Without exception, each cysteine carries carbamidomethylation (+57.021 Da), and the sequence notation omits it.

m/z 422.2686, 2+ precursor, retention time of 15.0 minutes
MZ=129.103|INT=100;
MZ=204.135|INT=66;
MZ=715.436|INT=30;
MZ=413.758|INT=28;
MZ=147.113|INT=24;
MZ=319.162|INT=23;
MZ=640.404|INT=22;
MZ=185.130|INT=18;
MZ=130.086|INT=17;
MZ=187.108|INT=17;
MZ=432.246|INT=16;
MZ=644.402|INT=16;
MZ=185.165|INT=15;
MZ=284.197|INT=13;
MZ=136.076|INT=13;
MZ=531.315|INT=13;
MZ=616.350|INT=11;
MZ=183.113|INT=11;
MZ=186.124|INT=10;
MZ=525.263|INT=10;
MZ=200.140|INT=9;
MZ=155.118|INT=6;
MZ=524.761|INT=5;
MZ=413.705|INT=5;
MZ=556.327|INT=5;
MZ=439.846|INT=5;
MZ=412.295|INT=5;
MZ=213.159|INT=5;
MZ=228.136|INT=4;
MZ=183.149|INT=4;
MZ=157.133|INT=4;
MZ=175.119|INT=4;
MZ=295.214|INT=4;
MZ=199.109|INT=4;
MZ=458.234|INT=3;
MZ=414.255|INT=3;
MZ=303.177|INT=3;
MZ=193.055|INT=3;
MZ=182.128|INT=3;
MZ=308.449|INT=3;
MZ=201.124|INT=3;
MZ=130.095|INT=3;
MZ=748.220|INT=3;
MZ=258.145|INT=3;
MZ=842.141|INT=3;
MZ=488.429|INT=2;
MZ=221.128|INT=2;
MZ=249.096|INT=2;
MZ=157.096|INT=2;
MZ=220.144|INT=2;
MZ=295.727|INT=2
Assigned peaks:
| m/z | ion |
|---|---|
| 147.113 | y(1) +K |
| 204.135 | y(2) +G |
| 319.162 | y(3) +D |
| 432.246 | y(4) +I |
| 531.315 | y(5) +V |
| 644.402 | y(6) +I |
| 715.436 | y(7) +A |
| 200.140 | b(2) +KA |
| 412.295 | b(4) +IV |
| 640.404 | b(6) +ID |
| 129.103 | y(1)-H2O |
| 130.086 | y(1)-NH3 |
| 186.124 | y(2)-H2O |
| 187.108 | y(2)-NH3 |
| 182.128 | b(2)-H2O |
| 183.113 | b(2)-NH3 |
| 295.214 | b(3)-H2O |
| 413.758 | p-NH3^2 |
| 157.133 | internal AI-CO |
| 185.130 | internal AI |
| 185.165 | internal IV-CO |
| 213.159 | internal IV |
| 284.197 | internal AIV |
Peptide call: KAIVIDGK
ID confidence: almost certain, 99%
Not ruled out: none
Modified residues: none; Molecular formula: C38H70N10O11; Calculated mass: 842.5226 Da; Precursor error: +0.1 ppm; Cleavages seen: 7 of 7; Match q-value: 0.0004; Source protein: Large ribosomal subunit protein uL13 (rpl13a, Q553M7); Location: 5-12; Order not shown by the fragments: none

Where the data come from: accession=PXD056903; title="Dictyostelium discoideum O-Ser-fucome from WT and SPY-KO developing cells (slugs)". The specimen is from Dictyostelium discoideum. Anti-FOS antibody bead immunoprecipitation from CHAPS lysate, elution with methylfucoside in urea, reduction, alkylation, LysC/trypsin digestion, C18 cleanup; nanoLC 75 min gradient, Q Exactive Plus, stepped HCD, top 20. Peptides were generated by digestion with trypsin. Recorded with HCD fragmentation (instrument: Q Exactive Plus).